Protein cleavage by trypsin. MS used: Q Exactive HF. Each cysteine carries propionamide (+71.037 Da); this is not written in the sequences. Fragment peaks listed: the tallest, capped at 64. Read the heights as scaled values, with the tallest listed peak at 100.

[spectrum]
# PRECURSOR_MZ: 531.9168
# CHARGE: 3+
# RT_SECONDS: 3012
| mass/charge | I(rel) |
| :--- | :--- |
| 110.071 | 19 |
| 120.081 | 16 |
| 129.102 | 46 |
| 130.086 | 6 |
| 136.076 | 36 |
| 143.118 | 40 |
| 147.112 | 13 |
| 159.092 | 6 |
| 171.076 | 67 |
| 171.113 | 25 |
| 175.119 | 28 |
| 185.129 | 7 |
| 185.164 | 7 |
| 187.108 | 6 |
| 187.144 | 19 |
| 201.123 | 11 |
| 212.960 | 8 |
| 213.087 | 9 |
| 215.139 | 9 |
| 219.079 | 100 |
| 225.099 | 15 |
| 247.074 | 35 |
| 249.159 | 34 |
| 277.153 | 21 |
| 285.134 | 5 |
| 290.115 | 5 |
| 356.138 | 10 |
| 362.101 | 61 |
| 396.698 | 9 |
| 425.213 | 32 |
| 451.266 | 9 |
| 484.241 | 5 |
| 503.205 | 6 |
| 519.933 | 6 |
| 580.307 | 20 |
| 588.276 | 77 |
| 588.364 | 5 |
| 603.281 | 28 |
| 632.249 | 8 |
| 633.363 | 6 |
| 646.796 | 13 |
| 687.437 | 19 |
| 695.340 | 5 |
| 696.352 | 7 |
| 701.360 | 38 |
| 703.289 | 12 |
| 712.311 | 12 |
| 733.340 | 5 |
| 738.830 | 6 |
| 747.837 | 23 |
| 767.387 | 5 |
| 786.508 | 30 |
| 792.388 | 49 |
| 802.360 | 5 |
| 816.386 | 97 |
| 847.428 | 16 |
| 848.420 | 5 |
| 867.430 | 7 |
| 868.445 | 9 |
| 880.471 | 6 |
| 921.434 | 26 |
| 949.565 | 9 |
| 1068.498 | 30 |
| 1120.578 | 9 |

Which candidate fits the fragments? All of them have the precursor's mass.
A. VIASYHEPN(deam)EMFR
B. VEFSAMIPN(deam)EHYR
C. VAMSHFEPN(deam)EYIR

Answer: C
Matched b and y ion counts: 2 for A, 2 for B and 14 for C.

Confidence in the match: 99%
Peak assignments:
mz,ion
110.071,immonium H
120.081,immonium F
136.076,immonium Y
143.118,a2
171.113,b2
175.119,y1
290.115,int(AMS)
356.138,int(MSH)
396.698,y6++
451.266,y3
503.205,int(MSHF)
580.307,y4
603.281,y9++
646.796,y10++
695.340,y5
712.311,y11++
738.830,y12-H2O++
747.837,y12++
792.388,y6
802.360,b7
921.434,y7
1068.498,y8